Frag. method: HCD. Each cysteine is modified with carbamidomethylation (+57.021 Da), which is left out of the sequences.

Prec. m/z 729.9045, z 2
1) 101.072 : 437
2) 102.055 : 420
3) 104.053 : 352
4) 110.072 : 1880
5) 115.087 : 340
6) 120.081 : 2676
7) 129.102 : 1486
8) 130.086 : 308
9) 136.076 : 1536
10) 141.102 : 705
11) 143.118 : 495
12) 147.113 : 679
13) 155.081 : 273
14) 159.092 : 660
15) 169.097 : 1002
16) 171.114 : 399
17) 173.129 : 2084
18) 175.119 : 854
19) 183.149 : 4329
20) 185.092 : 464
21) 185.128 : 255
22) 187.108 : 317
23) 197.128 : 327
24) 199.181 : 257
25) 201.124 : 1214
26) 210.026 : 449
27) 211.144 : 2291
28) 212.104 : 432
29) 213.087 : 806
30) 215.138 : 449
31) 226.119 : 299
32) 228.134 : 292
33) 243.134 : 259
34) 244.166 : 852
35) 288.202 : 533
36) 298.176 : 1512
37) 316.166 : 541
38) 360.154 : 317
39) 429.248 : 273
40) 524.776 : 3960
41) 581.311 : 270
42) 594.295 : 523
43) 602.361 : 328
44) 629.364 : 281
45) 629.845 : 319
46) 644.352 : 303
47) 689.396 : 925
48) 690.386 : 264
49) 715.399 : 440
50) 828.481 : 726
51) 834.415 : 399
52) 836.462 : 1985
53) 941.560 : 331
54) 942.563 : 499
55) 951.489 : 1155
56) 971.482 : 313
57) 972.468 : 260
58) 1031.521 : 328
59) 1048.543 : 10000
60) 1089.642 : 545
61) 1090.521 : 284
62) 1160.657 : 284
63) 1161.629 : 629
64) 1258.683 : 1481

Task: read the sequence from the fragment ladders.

Taking the precursor at m/z 729.9045 with its charge of 2+, we get a neutral mass of 1457.794 Da.

y series, read from the C-terminus, beginning at water plus a proton (19.018):
y1 175.119: +156.101 = R
y2 288.202: +113.083 = L/I
y ion 602.361: +314.159 = a gap, perhaps K + W
y ion 689.396: +87.035 = S
y ion 836.462: +147.066 = F
y ion 951.489: +115.027 = maybe D
y ion 1048.543: +97.054 = P
y ion 1161.629: +113.086 = L/I
y ion 1258.683: +97.054 = P
Whole peptide (MH+) minus the last y ion: 200.12 = a gap, perhaps L/I + S, or T + V

b series | from N-terminus | start H+ (1.007):
b2 201.124: +200.117 = a gap, perhaps L/I + S, or T + V
b3 298.176: +97.052 = P

Sequence with mass gaps: [gap 200.117]PLP[gap 115.027]FS[gap 314.159]LR. Read L as L or I.

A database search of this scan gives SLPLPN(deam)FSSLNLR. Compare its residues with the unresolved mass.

- SL: calculated 200.116, observed 200.117
- N(deam): calculated 115.027, observed 115.027
- SLN: calculated 314.159, observed 314.159
The peptide's calculated mass is 1457.788 Da.

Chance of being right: 0.99
Matched peaks:
* 175.119 = y1
* 288.202 = y2
* 602.361 = y5
* 689.396 = y6
* 836.462 = y7
* 951.489 = y8
* 1048.543 = y9
* 524.776 = y9^2
* 1161.629 = y10
* 581.311 = y10^2
* 1258.683 = y11
* 629.845 = y11^2
* 201.124 = b2
* 298.176 = b3
* 1031.521 = y9-NH3
* 173.129 = a2
* 183.149 = int. LP-CO
* 185.092 = int. PN(deam)-CO
* 211.144 = int. LP
* 213.087 = int. PN(deam)
* 228.134 = int. LN
* 360.154 = int. PN(deam)F
* 120.081 = Imm-F